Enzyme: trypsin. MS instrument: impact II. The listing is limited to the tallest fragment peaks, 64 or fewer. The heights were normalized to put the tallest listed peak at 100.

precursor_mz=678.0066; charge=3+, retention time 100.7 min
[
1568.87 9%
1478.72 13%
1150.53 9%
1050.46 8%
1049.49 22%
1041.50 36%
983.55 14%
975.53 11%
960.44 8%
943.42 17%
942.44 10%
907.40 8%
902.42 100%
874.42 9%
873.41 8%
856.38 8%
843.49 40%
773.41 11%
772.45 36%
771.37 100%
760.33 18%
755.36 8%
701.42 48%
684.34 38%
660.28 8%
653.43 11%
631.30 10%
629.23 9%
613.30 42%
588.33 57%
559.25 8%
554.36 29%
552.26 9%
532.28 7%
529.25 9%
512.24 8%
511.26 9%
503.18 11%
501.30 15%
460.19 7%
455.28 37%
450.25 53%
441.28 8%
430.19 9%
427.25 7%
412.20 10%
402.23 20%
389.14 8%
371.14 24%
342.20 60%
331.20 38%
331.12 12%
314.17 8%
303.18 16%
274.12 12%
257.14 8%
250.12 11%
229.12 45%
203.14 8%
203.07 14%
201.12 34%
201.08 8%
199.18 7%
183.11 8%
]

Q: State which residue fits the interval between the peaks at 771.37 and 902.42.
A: For a gap of 131.05, the match is methionine (M), with residue mass 131.04.

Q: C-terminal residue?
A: Arginine, R.

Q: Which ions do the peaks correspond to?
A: {"y2": 303.18, "y3": 450.25, "y4": 613.30, "y5": 684.34, "y6": 771.37, "y7": 902.42, "y8": 1049.49, "y9": 1150.53, "b2": 229.12, "b3": 342.20, "b4": 455.28, "b5": 554.36, "b6": 653.43, "b9": 983.55, "a2": 201.12, "VVD internal": 314.17}

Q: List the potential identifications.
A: DIILVVDNTFMSAYFQR
Certainty: 99%

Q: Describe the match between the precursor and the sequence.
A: Theoretical m/z = 678.0118, thus error = -7.7 ppm.

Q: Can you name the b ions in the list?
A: b2, b3, b4, b5, b6 and b9.

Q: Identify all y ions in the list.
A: y2, y3, y4, y5, y6, y7, y8 and y9.

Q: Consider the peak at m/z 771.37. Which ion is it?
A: The peak at m/z 771.37 is assigned to y6, which represents the last 6 residues (SAYFQR), charge 1+.